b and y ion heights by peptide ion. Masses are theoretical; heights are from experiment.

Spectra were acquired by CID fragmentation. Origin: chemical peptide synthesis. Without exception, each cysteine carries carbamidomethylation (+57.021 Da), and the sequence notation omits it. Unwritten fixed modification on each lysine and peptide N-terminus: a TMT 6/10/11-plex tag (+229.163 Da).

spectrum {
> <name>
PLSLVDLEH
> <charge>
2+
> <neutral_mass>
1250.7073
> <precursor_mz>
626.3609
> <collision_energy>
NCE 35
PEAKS
1096.6451 1.00 b8
527.3391 0.65 b3
854.5185 0.65 b6
513.2303 0.50 y4
967.6025 0.29 b7
739.4915 0.21 b5
398.2034 0.13 y3
612.2988 0.13 y5
640.4232 0.13 b4
285.1194 0.06 y2
440.3070 0.06 b2
363.1951 0.01 y6^2+
463.2531 0.01 y8^2+
725.3828 0.01 y6
812.4149 0.01 y7
}

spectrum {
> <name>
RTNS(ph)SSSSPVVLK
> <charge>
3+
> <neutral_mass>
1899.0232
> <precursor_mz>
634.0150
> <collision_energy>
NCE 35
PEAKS
601.3619 1.00 b3
784.5494 0.07 y5
489.3598 0.06 y2
588.4282 0.06 y3
376.2757 0.05 y1
607.2742 0.05 b9^2+
656.8084 0.05 b10^2+
871.5814 0.05 y6
706.3427 0.03 b11^2+
707.3630 0.03 y11^2+
762.8846 0.03 b12^2+
392.7783 0.02 y5^2+
471.7158 0.01 b6^2+
523.3264 0.01 y8^2+
558.7479 0.01 b8^2+
650.3416 0.01 y10^2+
687.4966 0.01 y4
757.8869 0.01 y12^2+
}

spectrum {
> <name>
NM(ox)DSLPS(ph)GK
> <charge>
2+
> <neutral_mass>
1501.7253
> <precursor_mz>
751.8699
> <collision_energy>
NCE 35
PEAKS
806.3916 1.00 b5
693.3075 0.94 b4
606.2755 0.86 b3
433.2972 0.65 y2
897.4644 0.39 y6
697.3483 0.34 y4
600.2955 0.21 y3
376.2757 0.10 y1
506.7493 0.06 y7^2+
491.2485 0.05 b2
1012.4913 0.05 y7
810.4324 0.04 y5
344.2131 0.03 b1
1127.4641 0.03 b8
1159.5267 0.03 y8
903.4443 0.02 b6
1070.4427 0.02 b7
349.1778 0.01 y4^2+
580.2670 0.01 y8^2+
}

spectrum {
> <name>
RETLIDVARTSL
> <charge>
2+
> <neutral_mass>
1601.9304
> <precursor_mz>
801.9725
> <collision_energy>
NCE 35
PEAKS
646.3882 1.00 y6
957.5566 0.98 b6
736.4252 0.29 b11^2+
642.3853 0.13 b9^2+
479.2820 0.10 b6^2+
1217.6736 0.07 y11
692.9091 0.06 b10^2+
761.4152 0.06 y7
1088.6310 0.06 y10
386.2713 0.05 b1
515.3139 0.05 b2
842.5297 0.05 b5
729.4457 0.03 b4
1127.6622 0.03 b8
476.2827 0.02 y4
528.8162 0.02 b7^2+
547.3198 0.02 y5
564.3347 0.02 b8^2+
616.3616 0.02 b3
987.5833 0.02 y9
1056.6251 0.02 b7
874.4993 0.01 y8
}

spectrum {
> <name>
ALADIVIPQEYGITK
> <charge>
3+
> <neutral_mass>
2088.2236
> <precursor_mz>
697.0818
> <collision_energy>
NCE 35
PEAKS
582.8267 1.00 y8^2+
925.5920 0.76 b7
477.3234 0.46 y2
376.2757 0.30 y1
647.4290 0.20 y4
812.5079 0.15 b6
688.9030 0.11 y10^2+
1164.6462 0.11 y8
590.4075 0.08 y3
639.3688 0.06 y9^2+
713.4395 0.06 b5
810.4922 0.06 y5
600.3555 0.02 b4
405.7498 0.01 y5^2+
745.4450 0.01 y11^2+
802.9585 0.01 y12^2+
939.5349 0.01 y6
1150.7034 0.01 b9
1279.7460 0.01 b10
}

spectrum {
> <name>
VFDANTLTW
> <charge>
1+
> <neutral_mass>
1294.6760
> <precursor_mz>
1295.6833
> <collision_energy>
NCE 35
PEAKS
591.3340 1.00 b3
990.5458 0.64 b7
1091.5934 0.53 b8
877.4617 0.48 b6
776.4140 0.33 b5
662.3711 0.22 b4
476.3070 0.09 b2
}

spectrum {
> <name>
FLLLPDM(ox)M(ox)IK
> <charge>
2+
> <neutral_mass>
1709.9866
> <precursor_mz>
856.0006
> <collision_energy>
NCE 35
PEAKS
716.4908 1.00 b4
995.5103 0.57 y6
603.4067 0.47 b3
928.5705 0.35 b6
813.5436 0.28 b5
783.4306 0.26 y4
490.3227 0.22 b2
376.2757 0.21 y1
377.2386 0.16 b1
1108.5944 0.14 y7
636.3952 0.10 y3
1221.6785 0.10 y8
1075.6060 0.08 b7
1334.7625 0.08 y9
1335.7253 0.08 b9
489.3598 0.07 y2
1222.6414 0.06 b8
498.2588 0.05 y6^2+
667.8849 0.04 y9^2+
554.8008 0.03 y7^2+
898.4575 0.03 y5
449.7324 0.01 y5^2+
}

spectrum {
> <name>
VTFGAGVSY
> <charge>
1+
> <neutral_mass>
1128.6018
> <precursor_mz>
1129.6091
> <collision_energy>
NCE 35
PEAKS
861.5032 1.00 b7
762.4348 0.71 b6
948.5352 0.50 b8
705.4133 0.34 b5
634.3762 0.24 b4
577.3547 0.16 b3
430.2863 0.11 b2
329.2386 0.04 b1
801.3777 0.03 y8
700.3301 0.01 y7
}

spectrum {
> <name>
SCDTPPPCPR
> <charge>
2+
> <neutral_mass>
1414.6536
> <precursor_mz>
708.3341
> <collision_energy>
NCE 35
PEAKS
592.2598 1.00 b3
824.4083 0.88 y7
693.3075 0.31 b4
723.3607 0.31 y6
1144.4965 0.09 b8
626.3079 0.06 y5
1099.4659 0.04 y9
272.1717 0.03 y2
317.2022 0.03 b1
477.2329 0.03 b2
939.4353 0.03 y8
529.2551 0.02 y4
790.3603 0.02 b5
887.4130 0.02 b6
1241.5492 0.02 b9
550.2366 0.01 y9^2+
}

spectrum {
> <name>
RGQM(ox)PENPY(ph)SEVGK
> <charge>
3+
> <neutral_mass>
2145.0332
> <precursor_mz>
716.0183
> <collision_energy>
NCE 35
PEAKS
529.7662 1.00 b7^2+
1088.5227 0.92 y7
433.2972 0.47 y2
544.7650 0.39 y7^2+
472.7447 0.34 b6^2+
532.3656 0.34 y3
748.4402 0.33 y5
807.8447 0.29 b11^2+
857.3789 0.25 b12^2+
699.8074 0.17 b9^2+
1058.5250 0.16 b7
1202.5656 0.15 y8
661.4082 0.13 y4
359.6970 0.12 b4^2+
991.4699 0.11 y6
376.2757 0.10 y1
571.3514 0.09 b3
601.7864 0.08 y8^2+
944.4821 0.06 b6
286.1793 0.05 b3^2+
386.2713 0.05 b1
578.2925 0.05 b8^2+
880.8918 0.05 y13^2+
885.8896 0.05 b13^2+
1428.6609 0.05 y10
743.3234 0.04 b10^2+
443.2928 0.03 b2
666.3077 0.03 y9^2+
788.3518 0.03 y11^2+
718.3868 0.02 b4
408.2234 0.01 b5^2+
}